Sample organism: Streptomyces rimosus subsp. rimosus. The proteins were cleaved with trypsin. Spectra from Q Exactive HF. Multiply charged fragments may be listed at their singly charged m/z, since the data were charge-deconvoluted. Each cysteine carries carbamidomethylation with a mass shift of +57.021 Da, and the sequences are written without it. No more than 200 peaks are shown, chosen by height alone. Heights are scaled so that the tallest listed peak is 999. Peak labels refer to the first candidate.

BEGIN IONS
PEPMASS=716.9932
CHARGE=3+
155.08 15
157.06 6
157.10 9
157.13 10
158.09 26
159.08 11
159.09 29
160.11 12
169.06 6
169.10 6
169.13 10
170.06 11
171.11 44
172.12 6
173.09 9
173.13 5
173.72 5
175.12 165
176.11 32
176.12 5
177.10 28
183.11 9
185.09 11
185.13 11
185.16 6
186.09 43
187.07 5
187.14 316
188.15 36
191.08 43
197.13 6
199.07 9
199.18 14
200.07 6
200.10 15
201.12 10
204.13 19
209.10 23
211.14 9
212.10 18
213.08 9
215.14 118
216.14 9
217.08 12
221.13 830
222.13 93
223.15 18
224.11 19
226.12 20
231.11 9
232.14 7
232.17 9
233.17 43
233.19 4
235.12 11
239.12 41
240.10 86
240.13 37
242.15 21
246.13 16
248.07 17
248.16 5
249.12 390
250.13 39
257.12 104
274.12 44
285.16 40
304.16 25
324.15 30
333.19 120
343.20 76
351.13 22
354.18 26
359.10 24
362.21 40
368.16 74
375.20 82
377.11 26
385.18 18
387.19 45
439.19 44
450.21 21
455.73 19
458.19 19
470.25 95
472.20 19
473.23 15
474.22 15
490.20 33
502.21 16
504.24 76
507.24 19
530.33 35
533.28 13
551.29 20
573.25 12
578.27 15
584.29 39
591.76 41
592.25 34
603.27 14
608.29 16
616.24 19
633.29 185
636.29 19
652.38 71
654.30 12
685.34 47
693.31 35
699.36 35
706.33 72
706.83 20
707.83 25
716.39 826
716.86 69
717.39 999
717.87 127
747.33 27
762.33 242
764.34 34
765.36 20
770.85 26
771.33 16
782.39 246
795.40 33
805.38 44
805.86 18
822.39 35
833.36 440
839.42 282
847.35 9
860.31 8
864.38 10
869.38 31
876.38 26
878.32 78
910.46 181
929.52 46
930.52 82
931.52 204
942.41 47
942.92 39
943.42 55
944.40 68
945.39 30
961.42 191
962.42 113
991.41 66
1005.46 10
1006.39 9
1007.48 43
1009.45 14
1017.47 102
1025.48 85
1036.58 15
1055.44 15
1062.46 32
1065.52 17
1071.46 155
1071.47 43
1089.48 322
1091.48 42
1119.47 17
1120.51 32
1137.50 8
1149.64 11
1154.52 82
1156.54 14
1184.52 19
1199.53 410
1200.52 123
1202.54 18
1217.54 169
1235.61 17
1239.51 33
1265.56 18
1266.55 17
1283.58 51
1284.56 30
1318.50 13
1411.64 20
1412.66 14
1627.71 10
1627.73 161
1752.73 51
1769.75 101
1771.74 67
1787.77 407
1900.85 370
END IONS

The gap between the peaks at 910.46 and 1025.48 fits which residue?
The two peaks differ by 115.02; this matches aspartate (D), residue mass 115.03.

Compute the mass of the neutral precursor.
2147.958 Da, the result of (m/z minus 1.00728) times 3.

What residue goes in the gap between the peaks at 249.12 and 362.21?
It works out to 113.09, which fits leucine or isoleucine (L/I) (residue mass 113.08).

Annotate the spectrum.
- 333.19: y2
- 470.25: y3
- 584.29: y4
- 685.34: y5
- 782.39: y6
- 839.42: y7
- 910.46: y8
- 455.73: y8++
- 1025.48: y9
- 1154.52: y10
- 706.33: y12++
- 770.85: y13++
- 1627.73: y14
- 1787.77: y15
- 1900.85: y16
- 249.12: b2
- 362.21: b3
- 1239.51: b10
- 822.39: y7-NH3
- 1007.48: y9-H2O
- 504.24: y9-H2O++
- 1137.50: y10-NH3
- 1265.56: y11-H2O
- 1266.55: y11-NH3
- 633.29: y11-H2O++
- 805.86: y14-NH3++
- 1769.75: y15-H2O
- 942.41: y16-NH3++
- 231.11: b2-H2O
- 221.13: a2
- 155.08: int. GP
- 159.08: int. DA-CO
- 187.07: int. DA
- 199.07: int. SE-H2O
- 217.08: int. SE
- 226.12: int. AGP
- 246.13: int. IC-CO
- 248.07: int. CS
- 274.12: int. IC
- 324.15: int. HW
- 359.10: int. CSE-H2O
- 377.11: int. CSE
- 387.19: int. EKE
- 450.21: int. PTNH
- 474.22: int. SEKE
- 502.21: int. KEED
- 636.29: int. PTNHW
- 159.09: imm. W
- 222.13: a2 M+1
- 250.13: b2 M+1
- 706.83: y12++ M+1
- 942.92: y16-NH3++ M+1
- 943.42: y16-NH3++ M+2

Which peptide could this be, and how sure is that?
TFICSEKEEDAGPTNHWK (firm, 99%)

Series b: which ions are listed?
b2, b3 and b10.

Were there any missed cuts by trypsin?
The count is 1, after K7.

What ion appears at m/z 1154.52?
The ion y10 gives the peak at m/z 1154.52; it corresponds to the last 10 residues (EDAGPTNHWK), charge 1+.